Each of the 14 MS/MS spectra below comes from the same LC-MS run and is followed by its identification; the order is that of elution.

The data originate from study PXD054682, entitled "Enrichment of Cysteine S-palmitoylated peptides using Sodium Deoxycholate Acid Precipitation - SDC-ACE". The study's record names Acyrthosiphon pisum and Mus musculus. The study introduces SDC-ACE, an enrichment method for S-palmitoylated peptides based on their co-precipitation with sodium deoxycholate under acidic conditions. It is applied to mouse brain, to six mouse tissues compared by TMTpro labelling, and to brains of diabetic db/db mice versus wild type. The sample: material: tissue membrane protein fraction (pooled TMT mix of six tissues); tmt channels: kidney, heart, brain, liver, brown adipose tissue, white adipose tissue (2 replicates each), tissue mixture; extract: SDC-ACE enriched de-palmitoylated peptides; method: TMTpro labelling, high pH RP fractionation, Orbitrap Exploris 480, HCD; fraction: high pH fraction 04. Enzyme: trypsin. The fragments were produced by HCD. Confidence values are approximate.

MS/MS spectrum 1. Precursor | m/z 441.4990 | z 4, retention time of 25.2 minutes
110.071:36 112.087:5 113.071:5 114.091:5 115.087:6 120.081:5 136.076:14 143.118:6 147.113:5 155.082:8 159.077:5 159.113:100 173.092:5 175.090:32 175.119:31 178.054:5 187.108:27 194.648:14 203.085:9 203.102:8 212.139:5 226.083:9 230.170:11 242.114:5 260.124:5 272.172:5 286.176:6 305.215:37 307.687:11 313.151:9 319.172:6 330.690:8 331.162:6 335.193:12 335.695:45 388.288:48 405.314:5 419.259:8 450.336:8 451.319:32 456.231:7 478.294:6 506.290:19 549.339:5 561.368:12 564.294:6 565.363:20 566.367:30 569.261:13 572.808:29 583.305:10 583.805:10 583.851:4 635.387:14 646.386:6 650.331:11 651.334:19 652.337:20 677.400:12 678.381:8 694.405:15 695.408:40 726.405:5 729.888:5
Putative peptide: [TMTpro]-GGSLPARHQVHGSR
Posterior probability: 90%
Precursor neutral mass: 1761.967 Da
Ions assigned:
110.071,imm. H
112.087,imm. R-NH3
175.119,y1
305.215,tag ion
319.172,y3
419.259,b2
456.231,y4
478.294,a3
506.290,b3
564.294,y10-NH3++
572.808,y10++

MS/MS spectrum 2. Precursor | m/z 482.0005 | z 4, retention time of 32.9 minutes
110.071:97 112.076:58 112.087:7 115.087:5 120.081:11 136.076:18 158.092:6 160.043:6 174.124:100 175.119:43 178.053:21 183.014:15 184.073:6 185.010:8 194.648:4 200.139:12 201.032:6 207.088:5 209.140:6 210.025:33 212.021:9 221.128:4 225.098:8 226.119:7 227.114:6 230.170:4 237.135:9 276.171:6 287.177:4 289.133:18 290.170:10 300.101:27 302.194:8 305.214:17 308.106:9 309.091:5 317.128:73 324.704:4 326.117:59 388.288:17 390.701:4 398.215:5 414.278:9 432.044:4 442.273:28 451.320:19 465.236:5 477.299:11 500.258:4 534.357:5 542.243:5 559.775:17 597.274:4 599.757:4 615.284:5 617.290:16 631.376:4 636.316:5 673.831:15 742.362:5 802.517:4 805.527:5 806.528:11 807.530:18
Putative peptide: [TMTpro]-HHLDGETEEERIR
Posterior probability: 99%
Precursor neutral mass: 1923.973 Da
Ions assigned:
110.071,imm. H
112.087,imm. R-NH3
158.092,y1-NH3
175.119,y1
287.177,y4++
290.170,b2++
305.214,tag ion
414.278,a1
442.273,b1
559.775,y9++
617.290,y10++
673.831,y11++
742.362,y12++

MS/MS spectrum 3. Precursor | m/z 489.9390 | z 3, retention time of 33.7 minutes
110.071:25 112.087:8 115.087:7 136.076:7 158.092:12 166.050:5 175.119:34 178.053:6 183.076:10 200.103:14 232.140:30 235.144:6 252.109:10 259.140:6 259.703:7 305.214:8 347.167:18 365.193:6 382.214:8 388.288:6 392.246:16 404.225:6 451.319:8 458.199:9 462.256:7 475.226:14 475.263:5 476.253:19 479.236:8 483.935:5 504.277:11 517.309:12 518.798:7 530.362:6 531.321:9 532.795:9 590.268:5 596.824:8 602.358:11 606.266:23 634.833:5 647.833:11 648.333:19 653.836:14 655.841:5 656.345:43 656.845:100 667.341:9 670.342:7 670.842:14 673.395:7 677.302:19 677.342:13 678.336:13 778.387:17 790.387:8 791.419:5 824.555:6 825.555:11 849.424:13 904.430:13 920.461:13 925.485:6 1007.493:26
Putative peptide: [TMTpro]-RSAATC[Carbamidomethyl]LQTR
Posterior probability: 99%
Precursor neutral mass: 1466.795 Da
Ions assigned:
112.087,imm. R-NH3
158.092,y1-NH3
175.119,y1
259.140,y2-NH3
305.214,tag ion
404.225,y3
476.253,b6++
483.935,precursor-H2O+++
517.309,y4
531.321,b2-NH3
532.795,b7++
596.824,b8++
602.358,b3-NH3
673.395,b4-NH3
677.342,y5
778.387,y6
849.424,y7
920.461,y8
1007.493,y9

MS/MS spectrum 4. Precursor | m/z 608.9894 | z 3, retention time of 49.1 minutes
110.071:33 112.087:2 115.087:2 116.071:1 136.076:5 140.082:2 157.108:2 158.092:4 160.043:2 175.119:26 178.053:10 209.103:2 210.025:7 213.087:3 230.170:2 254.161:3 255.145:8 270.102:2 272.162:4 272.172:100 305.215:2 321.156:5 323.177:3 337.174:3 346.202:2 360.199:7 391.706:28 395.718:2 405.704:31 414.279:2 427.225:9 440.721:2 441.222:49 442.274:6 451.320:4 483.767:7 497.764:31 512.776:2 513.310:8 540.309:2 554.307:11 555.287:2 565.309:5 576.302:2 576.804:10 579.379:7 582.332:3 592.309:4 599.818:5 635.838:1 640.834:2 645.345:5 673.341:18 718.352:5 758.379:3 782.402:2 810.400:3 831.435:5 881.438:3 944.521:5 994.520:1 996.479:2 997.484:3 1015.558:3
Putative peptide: [TMTpro]-HAC[Carbamidomethyl]HALLYAPDPR
Posterior probability: 99%
Precursor neutral mass: 1823.946 Da
Ions assigned:
110.071,imm. H
112.087,imm. R-NH3
136.076,imm. Y
157.108,y1-H2O
158.092,y1-NH3
175.119,y1
209.103,internal-HA
213.087,internal-PD
254.161,y2-H2O
255.145,y2-NH3
272.172,y2
305.215,tag ion
337.174,b3++
405.704,b4++
414.279,a1
441.222,b5++
442.274,b1
497.764,b6++
513.310,b2
554.307,b7++
555.287,y5
635.838,b8++
645.345,a3
673.341,b3
718.352,y6
782.402,a4
810.400,b4
831.435,y7
881.438,b5
944.521,y8
994.520,b6
1015.558,y9

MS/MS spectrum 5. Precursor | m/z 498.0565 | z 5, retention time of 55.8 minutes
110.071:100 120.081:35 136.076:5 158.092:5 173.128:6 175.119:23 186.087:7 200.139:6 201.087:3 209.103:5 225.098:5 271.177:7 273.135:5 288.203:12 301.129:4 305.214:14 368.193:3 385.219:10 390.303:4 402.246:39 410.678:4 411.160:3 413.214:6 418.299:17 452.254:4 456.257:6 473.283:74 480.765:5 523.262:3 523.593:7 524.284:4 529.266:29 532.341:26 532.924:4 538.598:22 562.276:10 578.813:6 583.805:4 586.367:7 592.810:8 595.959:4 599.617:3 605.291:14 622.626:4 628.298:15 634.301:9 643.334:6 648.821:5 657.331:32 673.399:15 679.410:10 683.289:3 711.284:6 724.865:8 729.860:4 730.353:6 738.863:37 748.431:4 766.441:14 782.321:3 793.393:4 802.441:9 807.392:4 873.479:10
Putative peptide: [TMTpro]-LNFSHGSHEYHAESIANIR
Posterior probability: 99%
Precursor neutral mass: 2485.246 Da
Ions assigned:
110.071,imm. H
120.081,imm. F
136.076,imm. Y
158.092,y1-NH3
175.119,y1
186.087,internal-AN
201.087,internal-AE
209.103,internal-HA
225.098,internal-SH
271.177,y2-NH3
273.135,internal-YH-CO
288.203,y2
301.129,internal-YH
305.214,tag ion
385.219,y3-NH3
390.303,a1
402.246,y3
411.160,internal-GSHE
418.299,b1
452.254,b5++
456.257,y4-NH3
473.283,y4
480.765,b6++
524.284,b7++
532.341,b2
538.598,b11+++
562.276,b12+++
583.805,b8-H2O++
586.367,y5
592.810,b8++
605.291,b13+++
634.301,b14+++
648.821,b9-NH3++
657.331,b9++
673.399,y6
679.410,b3
729.860,b10-H2O++
730.353,b10-NH3++
738.863,b10++
748.431,b4-H2O
766.441,b4
802.441,y7
807.392,b11++
873.479,y8

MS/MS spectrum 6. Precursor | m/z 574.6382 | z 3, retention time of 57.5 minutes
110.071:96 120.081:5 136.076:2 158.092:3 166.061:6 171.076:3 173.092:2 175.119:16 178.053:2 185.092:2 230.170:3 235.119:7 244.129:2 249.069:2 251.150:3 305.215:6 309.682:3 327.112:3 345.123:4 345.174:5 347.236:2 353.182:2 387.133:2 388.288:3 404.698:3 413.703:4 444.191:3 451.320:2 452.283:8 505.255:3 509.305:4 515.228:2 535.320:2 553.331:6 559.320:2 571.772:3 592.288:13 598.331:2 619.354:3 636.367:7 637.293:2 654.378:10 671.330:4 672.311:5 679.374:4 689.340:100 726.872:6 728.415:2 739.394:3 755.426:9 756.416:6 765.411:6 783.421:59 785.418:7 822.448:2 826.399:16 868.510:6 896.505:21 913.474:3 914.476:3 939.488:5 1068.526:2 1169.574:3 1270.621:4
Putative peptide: [TMTpro]-FTTEIHPSC[Carbamidomethyl]VAR
Posterior probability: 99%
Precursor neutral mass: 1720.893 Da
Ions assigned:
110.071,imm. H
120.081,imm. F
158.092,y1-NH3
175.119,y1
185.092,internal-PS
235.119,internal-HP
251.150,internal-IH
305.215,tag ion
327.112,internal-PSC[Carbamidomethyl]-H2O
345.123,internal-PSC[Carbamidomethyl]
345.174,y6++
404.698,y7-H2O++
413.703,y7++
444.191,internal-PSC[Carbamidomethyl]V
452.283,b1
505.255,y4
515.228,internal-PSC[Carbamidomethyl]VA
535.320,b2-H2O
553.331,b2
592.288,y5
636.367,b3-H2O
654.378,b3
671.330,y6-H2O
672.311,y6-NH3
689.340,y6
755.426,a4
765.411,b4-H2O
783.421,b4
826.399,y7
868.510,a5
896.505,b5
939.488,y8
1068.526,y9
1169.574,y10
1270.621,y11

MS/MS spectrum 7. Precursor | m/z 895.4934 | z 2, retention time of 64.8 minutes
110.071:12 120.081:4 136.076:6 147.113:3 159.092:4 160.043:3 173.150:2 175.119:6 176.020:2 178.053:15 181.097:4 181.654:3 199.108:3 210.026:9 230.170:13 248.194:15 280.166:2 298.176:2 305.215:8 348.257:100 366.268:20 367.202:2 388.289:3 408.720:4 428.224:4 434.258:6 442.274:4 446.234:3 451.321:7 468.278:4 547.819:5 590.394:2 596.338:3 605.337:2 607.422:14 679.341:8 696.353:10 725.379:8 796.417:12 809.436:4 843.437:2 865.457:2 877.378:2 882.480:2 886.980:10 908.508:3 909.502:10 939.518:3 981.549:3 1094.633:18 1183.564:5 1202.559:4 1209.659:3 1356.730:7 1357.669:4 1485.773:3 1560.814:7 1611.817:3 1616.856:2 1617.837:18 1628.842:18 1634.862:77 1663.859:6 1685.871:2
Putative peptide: [TMTpro]-EFDLVC[Carbamidomethyl]DRK[TMTpro]
Posterior probability: 99%
Precursor neutral mass: 1788.972 Da
Ions assigned:
120.081,imm. F
305.215,tag ion
434.258,b1
451.321,y1
547.819,y6++
590.394,y2-NH3
605.337,y7++
607.422,y2
696.353,b3
809.436,b4
865.457,y4-NH3
882.480,y4
886.980,precursor-NH3++
908.508,b5
981.549,y5
1094.633,y6
1183.564,b7
1209.659,y7
1356.730,y8

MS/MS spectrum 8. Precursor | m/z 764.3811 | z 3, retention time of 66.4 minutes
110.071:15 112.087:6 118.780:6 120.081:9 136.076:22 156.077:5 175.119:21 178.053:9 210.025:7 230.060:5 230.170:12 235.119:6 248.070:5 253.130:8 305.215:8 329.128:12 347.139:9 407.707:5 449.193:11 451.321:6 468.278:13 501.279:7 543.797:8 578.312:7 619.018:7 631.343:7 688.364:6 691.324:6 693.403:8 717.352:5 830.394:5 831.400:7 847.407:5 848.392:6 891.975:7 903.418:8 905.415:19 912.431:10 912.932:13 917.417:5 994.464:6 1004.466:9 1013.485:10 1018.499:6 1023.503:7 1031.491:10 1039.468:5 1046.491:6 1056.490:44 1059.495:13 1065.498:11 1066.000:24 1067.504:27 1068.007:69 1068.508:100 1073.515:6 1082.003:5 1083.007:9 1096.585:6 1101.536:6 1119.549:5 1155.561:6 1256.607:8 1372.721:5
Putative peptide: [TMTpro]-YYGC[Carbamidomethyl]GLTVPERLENC[Carbamidomethyl]R
Posterior probability: 99%
Precursor neutral mass: 2290.121 Da
Ions assigned:
112.087,imm. R-NH3
136.076,imm. Y
175.119,y1
305.215,tag ion
449.193,y3
468.278,b1
631.343,b2
688.364,b3
691.324,y5
848.392,b4
903.418,y15-H2O++
905.415,b5
912.431,y15++
912.932,y15++ M+1
1018.499,b6
1056.490,y8-NH3
1073.515,y8
1101.536,b7-H2O
1119.549,b7
1155.561,y9-NH3
1256.607,y10-NH3

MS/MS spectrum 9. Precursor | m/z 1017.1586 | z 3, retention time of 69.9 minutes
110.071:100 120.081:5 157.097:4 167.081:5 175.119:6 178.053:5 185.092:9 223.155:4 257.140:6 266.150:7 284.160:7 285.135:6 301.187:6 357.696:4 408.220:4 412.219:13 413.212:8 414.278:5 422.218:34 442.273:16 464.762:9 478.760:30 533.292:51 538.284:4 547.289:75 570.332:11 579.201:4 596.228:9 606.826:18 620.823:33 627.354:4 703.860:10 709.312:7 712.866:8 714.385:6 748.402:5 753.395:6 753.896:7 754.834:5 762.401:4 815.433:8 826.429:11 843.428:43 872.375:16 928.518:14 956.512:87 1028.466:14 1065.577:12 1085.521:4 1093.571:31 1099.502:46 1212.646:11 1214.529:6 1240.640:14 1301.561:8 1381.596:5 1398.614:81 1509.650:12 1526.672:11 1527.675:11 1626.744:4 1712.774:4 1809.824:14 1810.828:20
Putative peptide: [TMTpro]-HQGSELHFPSVQPSDAGVYIC[Carbamidomethyl]TC[Carbamidomethyl]R
Posterior probability: 99%
Precursor neutral mass: 3048.454 Da
Ions assigned:
110.071,imm. H
120.081,imm. F
157.097,internal-GV
167.081,internal-PS-H2O
175.119,y1
185.092,internal-PS
257.140,internal-HF-CO
266.150,internal-PSV-H2O
284.160,internal-PSV
285.135,internal-HF
357.696,b4++
412.219,internal-PSVQ
413.212,b5-H2O++
414.278,a1
422.218,b5++
442.273,b1
478.760,b6++
538.284,b7-H2O++
547.289,b7++
570.332,b2
579.201,y4-NH3
596.228,y4
620.823,b8++
627.354,b3
703.860,b10-H2O++
709.312,y5
712.866,b10++
714.385,b4
753.395,b11-H2O++
753.896,b11-H2O++ M+1
754.834,y13-H2O++
762.401,b11++
815.433,a5
826.429,b12++
843.428,b5
872.375,y6
928.518,a6
956.512,b6
1028.466,y8
1065.577,a7
1093.571,b7
1099.502,y9
1212.646,a8
1214.529,y10
1240.640,b8
1301.561,y11
1381.596,y12-NH3
1398.614,y12
1509.650,y13-NH3
1526.672,y13
1527.675,y13 M+1
1712.774,y15
1809.824,y16
1810.828,y16 M+1

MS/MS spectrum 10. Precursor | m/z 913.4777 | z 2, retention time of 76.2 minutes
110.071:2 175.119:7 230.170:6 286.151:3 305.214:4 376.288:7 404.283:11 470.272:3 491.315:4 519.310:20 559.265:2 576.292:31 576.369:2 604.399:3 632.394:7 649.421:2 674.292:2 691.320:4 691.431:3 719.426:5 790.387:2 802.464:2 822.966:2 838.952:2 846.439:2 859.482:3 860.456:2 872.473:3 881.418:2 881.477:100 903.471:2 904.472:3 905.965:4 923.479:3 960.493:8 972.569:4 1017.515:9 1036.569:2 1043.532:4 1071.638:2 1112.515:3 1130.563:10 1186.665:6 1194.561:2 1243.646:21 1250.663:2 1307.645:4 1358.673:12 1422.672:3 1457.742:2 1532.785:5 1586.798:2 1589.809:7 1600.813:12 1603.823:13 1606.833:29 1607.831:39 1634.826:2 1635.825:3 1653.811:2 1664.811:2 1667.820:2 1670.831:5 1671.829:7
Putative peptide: [TMTpro]-VDISM[Oxidation]GLVDC[Carbamidomethyl]IQR
Posterior probability: 99%
Precursor neutral mass: 1824.941 Da
Ions assigned:
175.119,y1
286.151,y2-NH3
305.214,tag ion
376.288,a1
404.283,b1
491.315,a2
519.310,b2
559.265,y4-NH3
576.292,y4
604.399,a3
632.394,b3
674.292,y5-NH3
691.320,y5
691.431,a4
719.426,b4
790.387,y6
802.464,b5-CH4SO
859.482,b6-CH4SO
881.477,precursor-CH4SO++
903.471,y7
904.472,precursor-H2O++
923.479,b6
960.493,y8
972.569,b7-CH4SO
1036.569,b7
1043.532,y9-CH4SO
1071.638,b8-CH4SO
1130.563,y10-CH4SO
1186.665,b9-CH4SO
1194.561,y10
1243.646,y11-CH4SO
1250.663,b9
1307.645,y11
1358.673,y12-CH4SO
1422.672,y12

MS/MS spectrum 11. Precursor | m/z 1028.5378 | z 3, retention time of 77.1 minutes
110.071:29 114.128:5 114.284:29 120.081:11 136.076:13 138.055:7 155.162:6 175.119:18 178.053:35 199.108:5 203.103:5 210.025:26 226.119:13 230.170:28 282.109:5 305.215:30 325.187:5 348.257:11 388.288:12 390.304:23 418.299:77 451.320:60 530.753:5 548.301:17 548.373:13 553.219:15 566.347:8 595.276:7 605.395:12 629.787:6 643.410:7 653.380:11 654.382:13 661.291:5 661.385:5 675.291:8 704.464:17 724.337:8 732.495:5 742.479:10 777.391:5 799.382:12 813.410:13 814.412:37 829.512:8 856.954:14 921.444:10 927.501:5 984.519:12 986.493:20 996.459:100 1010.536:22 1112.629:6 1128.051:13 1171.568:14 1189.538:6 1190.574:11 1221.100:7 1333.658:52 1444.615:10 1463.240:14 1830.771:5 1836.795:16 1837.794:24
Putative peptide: [TMTpro]-LPQVSPADSGDYVC[Carbamidomethyl]RVESDVGPK[TMTpro]
Posterior probability: 90%
Precursor neutral mass: 3082.592 Da
Ions assigned:
136.076,imm. Y
305.215,tag ion
325.187,internal-PQV
390.304,a1
418.299,b1
451.320,y1
548.373,y2
605.395,y3
643.410,b3
704.464,y4
742.479,b4
829.512,b5
856.954,y12++
986.493,y15++
1112.629,b8
1128.051,y18++
1171.568,y19++
1190.574,b19++
1221.100,y20++
1333.658,y22++

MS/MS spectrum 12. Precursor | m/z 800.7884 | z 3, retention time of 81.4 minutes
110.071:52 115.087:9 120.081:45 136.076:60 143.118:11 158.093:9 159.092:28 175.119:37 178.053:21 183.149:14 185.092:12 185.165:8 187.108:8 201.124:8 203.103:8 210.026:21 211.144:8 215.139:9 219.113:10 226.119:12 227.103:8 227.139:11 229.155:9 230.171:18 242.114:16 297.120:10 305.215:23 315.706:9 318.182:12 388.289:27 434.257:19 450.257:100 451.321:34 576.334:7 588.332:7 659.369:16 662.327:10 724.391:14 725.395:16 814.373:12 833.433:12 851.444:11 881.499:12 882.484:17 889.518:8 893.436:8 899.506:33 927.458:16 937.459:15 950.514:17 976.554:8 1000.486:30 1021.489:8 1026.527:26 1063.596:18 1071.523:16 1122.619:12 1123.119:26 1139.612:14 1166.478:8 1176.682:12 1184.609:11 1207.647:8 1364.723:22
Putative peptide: [TMTpro]-EAATSSVLLPLDPGDRVSLR
Posterior probability: 90%
Precursor neutral mass: 2399.343 Da
Ions assigned:
158.093,y1-NH3
175.119,y1
305.215,tag ion
315.706,y5++
434.257,b1
450.257,y8++
576.334,b3
659.369,b4-H2O
833.433,b6-H2O
851.444,b6
881.499,y8-H2O
882.484,y8-NH3
899.506,y8
950.514,b7
1063.596,b8
1176.682,b9
1207.647,y11-NH3

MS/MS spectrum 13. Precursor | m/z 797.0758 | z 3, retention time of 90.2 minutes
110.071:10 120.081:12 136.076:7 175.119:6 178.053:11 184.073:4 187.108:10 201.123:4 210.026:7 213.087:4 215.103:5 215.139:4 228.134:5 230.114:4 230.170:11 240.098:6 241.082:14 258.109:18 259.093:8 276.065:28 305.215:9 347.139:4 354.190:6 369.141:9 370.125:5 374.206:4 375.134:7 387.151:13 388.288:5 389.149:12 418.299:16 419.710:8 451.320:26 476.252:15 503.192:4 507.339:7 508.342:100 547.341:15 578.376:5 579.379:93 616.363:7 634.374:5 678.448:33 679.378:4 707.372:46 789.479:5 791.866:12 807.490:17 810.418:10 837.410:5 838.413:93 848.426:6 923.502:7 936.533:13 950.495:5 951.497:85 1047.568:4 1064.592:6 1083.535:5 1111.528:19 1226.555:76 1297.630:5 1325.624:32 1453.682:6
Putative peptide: [TMTpro]-IEC[Carbamidomethyl]MLC[Carbamidomethyl]DVQEEVAGK[TMTpro]
Posterior probability: 99%
Precursor neutral mass: 2388.206 Da
Ions assigned:
187.108,internal-DV-CO
215.103,internal-DV
228.134,internal-VQ
230.114,internal-QE-CO
240.098,internal-QE-H2O
241.082,internal-EE-H2O
258.109,internal-QE
259.093,internal-EE
276.065,internal-C[Carbamidomethyl]D
305.215,tag ion
369.141,internal-QEE-H2O
375.134,internal-C[Carbamidomethyl]DV
387.151,internal-QEE
389.149,internal-LC[Carbamidomethyl]D
418.299,b1
451.320,y1
503.192,internal-C[Carbamidomethyl]DVQ
508.342,y2
547.341,b2
579.379,y3
678.448,y4
679.378,a3
707.372,b3
789.479,y5-H2O
807.490,y5
810.418,a4
838.413,b4
923.502,a5
936.533,y6
951.497,b5
1047.568,y7-NH3
1064.592,y7
1083.535,a6
1111.528,b6
1226.555,b7
1297.630,a8
1325.624,b8
1453.682,b9

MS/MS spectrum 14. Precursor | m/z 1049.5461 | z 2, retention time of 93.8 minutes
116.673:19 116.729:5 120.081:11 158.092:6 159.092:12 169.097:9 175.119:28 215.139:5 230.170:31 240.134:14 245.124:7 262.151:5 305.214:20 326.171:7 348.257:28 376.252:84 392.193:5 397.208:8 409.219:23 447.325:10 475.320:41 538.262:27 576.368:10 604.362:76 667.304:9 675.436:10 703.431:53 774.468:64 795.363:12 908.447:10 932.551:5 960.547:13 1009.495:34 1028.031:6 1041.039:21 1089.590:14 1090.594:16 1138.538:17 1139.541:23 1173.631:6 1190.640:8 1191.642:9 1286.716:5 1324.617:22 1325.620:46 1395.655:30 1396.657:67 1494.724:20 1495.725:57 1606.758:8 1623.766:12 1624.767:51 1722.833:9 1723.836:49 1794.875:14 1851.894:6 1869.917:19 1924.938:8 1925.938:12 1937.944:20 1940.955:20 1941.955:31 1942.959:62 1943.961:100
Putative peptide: [TMTpro]-AVEVAWETLQEEFSR
Posterior probability: 99%
Precursor neutral mass: 2097.078 Da
Ions assigned:
120.081,imm. F
158.092,y1-NH3
159.092,imm. W
175.119,y1
215.139,internal-TL
245.124,y2-NH3
262.151,y2
305.214,tag ion
348.257,a1
376.252,b1
392.193,y3-NH3
409.219,y3
447.325,a2
475.320,b2
538.262,y4
576.368,a3
604.362,b3
667.304,y5
675.436,a4
703.431,b4
774.468,b5
795.363,y6
908.447,y7
932.551,a6
960.547,b6
1009.495,y8
1089.590,b7
1090.594,b7 M+1
1138.538,y9
1139.541,y9 M+1
1190.640,b8
1191.642,b8 M+1
1324.617,y10
1395.655,y11
1494.724,y12
1623.766,y13
1722.833,y14